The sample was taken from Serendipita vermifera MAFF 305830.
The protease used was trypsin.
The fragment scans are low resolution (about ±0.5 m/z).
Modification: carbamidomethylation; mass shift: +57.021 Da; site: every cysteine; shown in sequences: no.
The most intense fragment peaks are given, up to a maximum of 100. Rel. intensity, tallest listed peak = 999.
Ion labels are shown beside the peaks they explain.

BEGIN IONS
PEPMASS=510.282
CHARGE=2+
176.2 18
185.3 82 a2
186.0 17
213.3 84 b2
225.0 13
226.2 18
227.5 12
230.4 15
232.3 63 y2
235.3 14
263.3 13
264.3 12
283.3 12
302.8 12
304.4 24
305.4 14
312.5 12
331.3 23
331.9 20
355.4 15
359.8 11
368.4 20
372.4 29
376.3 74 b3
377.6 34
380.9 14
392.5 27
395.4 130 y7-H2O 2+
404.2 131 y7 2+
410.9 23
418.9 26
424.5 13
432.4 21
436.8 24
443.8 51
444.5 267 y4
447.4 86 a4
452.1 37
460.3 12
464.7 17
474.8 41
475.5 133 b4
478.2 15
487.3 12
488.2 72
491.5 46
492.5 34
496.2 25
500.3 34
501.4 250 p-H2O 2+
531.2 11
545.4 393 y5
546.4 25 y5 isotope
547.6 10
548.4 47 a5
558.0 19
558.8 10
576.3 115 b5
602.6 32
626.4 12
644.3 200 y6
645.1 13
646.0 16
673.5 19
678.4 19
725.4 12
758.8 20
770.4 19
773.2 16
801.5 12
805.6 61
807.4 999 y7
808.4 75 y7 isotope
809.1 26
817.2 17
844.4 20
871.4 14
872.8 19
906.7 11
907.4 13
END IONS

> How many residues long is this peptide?
The peptide has 9 residues.

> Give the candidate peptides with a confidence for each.
LVYVTPDGR
How sure: very strong

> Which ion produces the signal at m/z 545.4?
m/z 545.4 is labelled y5, which refers to the last 5 residues (TPDGR), charge 1+.

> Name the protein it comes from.
Glycoside hydrolase family 16 protein (M408DRAFT_328756, A0A0C2WTL6), residues 93 to 101.

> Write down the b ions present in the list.
b2, b3, b4 and b5.

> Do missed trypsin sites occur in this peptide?
The peptide contains none.